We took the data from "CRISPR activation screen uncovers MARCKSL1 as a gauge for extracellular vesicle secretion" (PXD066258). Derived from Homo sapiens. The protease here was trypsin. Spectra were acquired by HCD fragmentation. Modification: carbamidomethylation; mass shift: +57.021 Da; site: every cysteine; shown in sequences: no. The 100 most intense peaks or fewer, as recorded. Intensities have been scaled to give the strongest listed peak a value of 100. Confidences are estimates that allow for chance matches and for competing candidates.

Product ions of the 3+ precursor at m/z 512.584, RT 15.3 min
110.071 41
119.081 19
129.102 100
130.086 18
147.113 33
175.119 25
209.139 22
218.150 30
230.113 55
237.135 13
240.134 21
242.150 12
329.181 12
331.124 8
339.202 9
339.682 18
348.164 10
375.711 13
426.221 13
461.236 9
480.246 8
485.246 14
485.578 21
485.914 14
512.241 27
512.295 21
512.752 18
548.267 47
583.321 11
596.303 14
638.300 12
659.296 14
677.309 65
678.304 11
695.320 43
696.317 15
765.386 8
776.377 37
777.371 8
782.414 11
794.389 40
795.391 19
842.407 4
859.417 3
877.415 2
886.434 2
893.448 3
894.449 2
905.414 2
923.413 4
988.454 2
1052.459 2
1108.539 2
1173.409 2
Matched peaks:
- 129.102: y1-H2O
- 677.309: y6
- 548.267: y5
- 695.320: b12++
- 776.377: y7
- 147.113: y1
- 218.150: y2
- 240.134: b2-NH3
- 130.086: y1-NH3
- 596.303: b5-NH3
- 659.296: y6-H2O
- 329.181: y3-H2O
- 339.202: b3-NH3
- 461.236: y4
- 331.124: internal ESN
- 842.407: b7-NH3
- 923.413: y8
- 859.417: y8-CH4SO
- 1052.459: y9
- 988.454: y9-CH4SO
ID: QKVQEM[Oxidation]VESNEAK
Assignment confidence: very strong, 99%
Modifications: oxidation on M6; Calculated mass: 1534.7297 Da; Matched intensity: 48%; From protein: GTPase-activating protein and VPS9 domain-containing protein 1 (GAPVD1, Q14C86); Location: 245-257; Precursor neutral mass: 1534.730 Da; Order taken from the database: Q1-Q4, N10-E11